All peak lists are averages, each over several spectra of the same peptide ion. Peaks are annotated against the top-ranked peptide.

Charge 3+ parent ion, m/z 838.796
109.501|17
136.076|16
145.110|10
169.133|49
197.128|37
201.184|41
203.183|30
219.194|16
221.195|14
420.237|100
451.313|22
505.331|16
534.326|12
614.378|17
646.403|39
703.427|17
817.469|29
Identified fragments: 451.313 y1, 614.378 y2, 420.237 b1, 646.403 b3, 703.427 b4, 817.469 b5, 505.331 a2, 169.133 internal PV-CO, 197.128 internal PV, 136.076 Y immonium
Proposed peptides:
* (itraq8)-DLIGNAQDITPVMLDYK(itraq8): strong
Formula: C98[13C]14H184N26[15N]2O34S
Calculated mass: 2513.3661 Da
Backbone bonds with an ion: 6 of 16
Source protein: Phosphoserine aminotransferase 1, chloroplastic (PSAT1, Q96255)
Position in protein: 280-296
Taxon: Arabidopsis thaliana

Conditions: Sample from Arabidopsis thaliana. Frag. method: HCD.